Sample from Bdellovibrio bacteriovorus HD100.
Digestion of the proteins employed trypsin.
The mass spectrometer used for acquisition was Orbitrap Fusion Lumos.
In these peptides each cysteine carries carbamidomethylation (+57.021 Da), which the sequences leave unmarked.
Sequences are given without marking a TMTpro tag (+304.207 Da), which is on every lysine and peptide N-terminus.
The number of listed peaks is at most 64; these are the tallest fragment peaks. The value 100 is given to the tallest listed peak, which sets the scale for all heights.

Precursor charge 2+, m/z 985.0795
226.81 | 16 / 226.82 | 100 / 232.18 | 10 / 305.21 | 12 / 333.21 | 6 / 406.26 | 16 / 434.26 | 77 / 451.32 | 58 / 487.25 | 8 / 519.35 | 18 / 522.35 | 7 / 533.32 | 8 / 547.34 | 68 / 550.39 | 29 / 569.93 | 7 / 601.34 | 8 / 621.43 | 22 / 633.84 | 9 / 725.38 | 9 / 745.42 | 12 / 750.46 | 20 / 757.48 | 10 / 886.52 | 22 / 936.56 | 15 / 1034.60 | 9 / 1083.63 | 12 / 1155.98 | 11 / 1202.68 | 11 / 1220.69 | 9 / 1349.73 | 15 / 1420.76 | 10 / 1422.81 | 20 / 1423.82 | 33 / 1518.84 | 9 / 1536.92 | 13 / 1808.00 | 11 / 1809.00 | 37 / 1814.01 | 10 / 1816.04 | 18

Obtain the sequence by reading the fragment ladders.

The neutral mass of the precursor (m/z 985.0795, 2+) is 1968.144 Da.

We read the y series from the C-terminus, starting from water plus a proton (19.018):
y1 451.32: +432.30 = K(+304.21)
y2 550.39: +99.07 = V
y3 621.43: +71.04 = A
y4 750.46: +129.03 = E
y6 936.56: +186.10 = tentatively S + V, order unknown
y7 1083.63: +147.07 = F
y 1422.81: +339.18 = an open gap
From the end of the y ladder to the whole peptide (MH+): 546.34 = tentatively E + L/I, after taking off the terminal +304.21, order unknown

b fragments, read from the N-terminus, starting with one proton (1.007):
b1 434.26: +433.25 = E with the terminal +304.21
b2 547.34: +113.08 = L/I
b4 757.48: +210.14 = tentatively L/I + P, order unknown
b5 886.52: +129.04 = E
b 1518.84: +632.32 = an open gap
Step from the last b ion to MH+ less water: 432.30 = K(+304.21)

Combined: EL<gap 210.14>EF<gap 186.10>EAVK. These steps give only the mass of each gap. Read L as L or I.

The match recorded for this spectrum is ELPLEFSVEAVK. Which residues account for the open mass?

210.14 = PL (calculated 210.137)
186.10 = SV (calculated 186.100)
Its calculated mass is 1968.143 Da, and the precursor gives 1968.144.

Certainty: confident, 99%
Fragment ions: intact tag (305.21), a1 (406.26), b1 (434.26), y1 (451.32), internal-PLEF (487.25), a2 (519.35), b2 (547.34), y2 (550.39), y3 (621.43), y4 (750.46), b4 (757.48), b5 (886.52), y6 (936.56), y7 (1083.63), y10 (1422.81), y10+i (1423.82), b11 (1518.84)